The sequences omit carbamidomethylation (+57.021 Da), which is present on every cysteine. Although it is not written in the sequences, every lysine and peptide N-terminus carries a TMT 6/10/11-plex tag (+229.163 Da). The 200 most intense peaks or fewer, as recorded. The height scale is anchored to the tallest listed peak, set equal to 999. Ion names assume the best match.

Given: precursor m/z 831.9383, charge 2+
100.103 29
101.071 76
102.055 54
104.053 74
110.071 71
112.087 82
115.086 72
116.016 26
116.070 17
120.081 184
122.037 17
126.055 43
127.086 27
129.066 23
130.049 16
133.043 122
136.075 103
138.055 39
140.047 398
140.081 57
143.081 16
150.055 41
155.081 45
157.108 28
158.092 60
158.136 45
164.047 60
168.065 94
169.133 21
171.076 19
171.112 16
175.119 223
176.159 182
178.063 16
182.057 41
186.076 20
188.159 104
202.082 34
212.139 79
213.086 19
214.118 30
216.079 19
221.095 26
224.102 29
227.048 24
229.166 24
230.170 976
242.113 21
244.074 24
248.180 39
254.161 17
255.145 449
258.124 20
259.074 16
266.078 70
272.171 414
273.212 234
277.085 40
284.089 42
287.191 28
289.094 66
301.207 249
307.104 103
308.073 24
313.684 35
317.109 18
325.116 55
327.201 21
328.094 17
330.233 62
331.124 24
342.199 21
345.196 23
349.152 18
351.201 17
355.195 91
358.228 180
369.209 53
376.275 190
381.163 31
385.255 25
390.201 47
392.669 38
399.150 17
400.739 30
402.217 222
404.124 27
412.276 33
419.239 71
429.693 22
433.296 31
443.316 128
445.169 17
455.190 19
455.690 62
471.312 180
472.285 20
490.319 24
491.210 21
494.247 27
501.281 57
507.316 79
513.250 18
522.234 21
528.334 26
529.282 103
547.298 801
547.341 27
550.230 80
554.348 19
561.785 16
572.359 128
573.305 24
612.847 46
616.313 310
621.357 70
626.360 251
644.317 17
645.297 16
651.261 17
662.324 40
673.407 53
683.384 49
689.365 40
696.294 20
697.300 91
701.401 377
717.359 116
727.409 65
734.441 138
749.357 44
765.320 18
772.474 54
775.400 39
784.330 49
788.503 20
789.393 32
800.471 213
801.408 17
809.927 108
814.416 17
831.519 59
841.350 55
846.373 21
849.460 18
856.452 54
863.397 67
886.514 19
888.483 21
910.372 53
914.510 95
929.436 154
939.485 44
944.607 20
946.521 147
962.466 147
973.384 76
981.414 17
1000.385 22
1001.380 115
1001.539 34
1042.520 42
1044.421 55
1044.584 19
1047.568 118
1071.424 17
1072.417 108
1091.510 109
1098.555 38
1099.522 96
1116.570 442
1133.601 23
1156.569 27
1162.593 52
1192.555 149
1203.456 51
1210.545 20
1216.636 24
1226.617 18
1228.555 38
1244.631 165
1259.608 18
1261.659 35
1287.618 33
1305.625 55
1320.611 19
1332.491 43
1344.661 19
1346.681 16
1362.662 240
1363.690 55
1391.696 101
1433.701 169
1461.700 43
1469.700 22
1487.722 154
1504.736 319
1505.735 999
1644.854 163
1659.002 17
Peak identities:
ion	m/z
Q immonium	101.071
E immonium	102.055
R-NH3 immonium	112.087
F immonium	120.081
y1-H2O	157.108
y1-NH3	158.092
GL internal	171.112
y1	175.119
NS internal	202.082
VN internal	214.118
cleaved tag	230.170
y2-H2O	254.161
y2-NH3	255.145
y2	272.171
a1	273.212
b1	301.207
NSD internal	317.109
a2	330.233
SDQ internal	331.124
b2	358.228
y3-NH3	402.217
y3	419.239
a3	443.316
NSDQ internal	445.169
b3	471.312
y4	547.298
b4-H2O	554.348
b4	572.359
y5-H2O	644.317
y5-NH3	645.297
y5	662.324
a5	673.407
b5-H2O	683.384
b5	701.401
y6	749.357
a6	772.474
b6	800.471
y7-NH3	846.373
y7	863.397
a7	886.514
b7	914.510
y8	962.466
b8	1001.539
y9	1091.510
b9-H2O	1098.555
b9	1116.570
y10	1192.555
a10	1216.636
b10-H2O	1226.617
b10	1244.631
y11-H2O	1287.618
y12-H2O	1344.661
y12	1362.662
b11	1391.696
Likeliest peptide: AGLTEVNSDQFPR (prob. 0.99)
Modifications: only the fixed ones
Calculated monoisotopic mass: 1661.8576 Da
Mass error: +2.7 ppm
Explained intensity: 45%
Protein match: Acetyl-CoA acetyltransferase, cytosolic (NEMVEDRAFT_v1g169195, A7SD67)
Position in protein: 213-225
Neutral mass: 1661.862 Da

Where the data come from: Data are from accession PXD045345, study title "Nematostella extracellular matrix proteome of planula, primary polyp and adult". Sample organism: Nematostella vectensis. Sample details: material: decellularized mesoglea (extracellular matrix). The protease used was trypsin. Analysis was carried out on Q Exactive.